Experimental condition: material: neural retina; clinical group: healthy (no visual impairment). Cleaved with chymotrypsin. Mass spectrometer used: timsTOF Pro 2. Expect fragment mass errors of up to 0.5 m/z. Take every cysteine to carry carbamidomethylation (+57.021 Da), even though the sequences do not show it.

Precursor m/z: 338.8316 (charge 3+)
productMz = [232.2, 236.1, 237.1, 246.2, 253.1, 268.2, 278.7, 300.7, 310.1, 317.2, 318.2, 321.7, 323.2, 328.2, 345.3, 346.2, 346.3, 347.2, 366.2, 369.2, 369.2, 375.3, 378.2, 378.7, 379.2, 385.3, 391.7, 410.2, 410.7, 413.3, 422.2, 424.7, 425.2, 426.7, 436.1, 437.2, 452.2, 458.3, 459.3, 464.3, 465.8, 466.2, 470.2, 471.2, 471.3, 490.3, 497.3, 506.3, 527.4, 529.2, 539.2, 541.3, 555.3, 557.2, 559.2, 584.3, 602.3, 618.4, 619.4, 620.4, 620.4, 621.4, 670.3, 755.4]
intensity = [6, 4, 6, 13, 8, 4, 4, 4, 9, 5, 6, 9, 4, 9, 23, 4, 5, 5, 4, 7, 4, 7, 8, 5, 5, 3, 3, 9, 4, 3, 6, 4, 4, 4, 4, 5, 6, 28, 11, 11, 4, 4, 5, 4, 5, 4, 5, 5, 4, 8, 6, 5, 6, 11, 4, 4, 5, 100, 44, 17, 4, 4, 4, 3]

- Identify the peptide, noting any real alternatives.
  1. SGDHCIIGR [almost certain]

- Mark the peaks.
    310.1 y5++ or y8+++
  328.2 y3-NH3
  345.3 y3
  378.2 y6++
  458.3 y4
  459.3 y4 isotope
  464.3 y8++
  557.2 b5
  618.4 y5
  619.4 y5 isotope
  670.3 b6
  755.4 y6

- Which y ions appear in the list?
  y3, y4, y5, y6 and y8.

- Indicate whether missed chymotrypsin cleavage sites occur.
  Missed cleavages: none.

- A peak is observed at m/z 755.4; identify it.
  m/z 755.4 is assigned as y6, that is, the last 6 residues (HCIIGR), charge 1+.